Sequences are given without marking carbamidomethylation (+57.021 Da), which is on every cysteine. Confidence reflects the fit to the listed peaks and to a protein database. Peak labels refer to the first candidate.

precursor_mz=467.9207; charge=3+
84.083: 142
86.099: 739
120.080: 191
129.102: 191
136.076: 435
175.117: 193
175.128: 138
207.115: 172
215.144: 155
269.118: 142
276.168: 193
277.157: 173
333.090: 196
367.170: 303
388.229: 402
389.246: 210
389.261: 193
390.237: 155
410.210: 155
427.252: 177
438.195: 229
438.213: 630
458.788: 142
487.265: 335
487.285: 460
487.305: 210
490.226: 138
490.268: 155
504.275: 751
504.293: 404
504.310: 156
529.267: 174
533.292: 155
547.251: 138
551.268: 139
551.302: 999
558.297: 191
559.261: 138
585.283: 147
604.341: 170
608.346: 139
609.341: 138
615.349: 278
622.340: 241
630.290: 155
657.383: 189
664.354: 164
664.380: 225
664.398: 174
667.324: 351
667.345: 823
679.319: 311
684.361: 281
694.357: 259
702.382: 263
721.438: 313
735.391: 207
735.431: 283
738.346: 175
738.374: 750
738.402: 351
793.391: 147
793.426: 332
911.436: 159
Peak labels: 86.099 = Imm-L/I, 136.076 = Imm-Y, 175.117 = y1, 276.168 = y2, 367.170 = b4, 389.246 = y3, 410.210 = a5, 438.213 = b5, 504.275 = y4, 533.292 = b6-H2O, 551.302 = b6, 622.340 = y11++, 664.380 = b7, 667.345 = y5, 738.374 = y6
Top candidate: SAHAAIIAYDLTR
Reliability: 99%
Mods: none | Precursor mass error: -0.7 ppm | Backbone bonds with an ion: 10 of 12 | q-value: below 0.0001 | From protein: Ras-related protein Rab-19 (RAB19, A4D1S5)

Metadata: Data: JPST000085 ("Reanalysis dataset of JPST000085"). Organism: Homo sapiens. Sample conditions: strain: 585A1 induced pluripotent stem cell line; material: cells. The proteins underwent trypsin digestion. Recorded on TripleTOF 5600.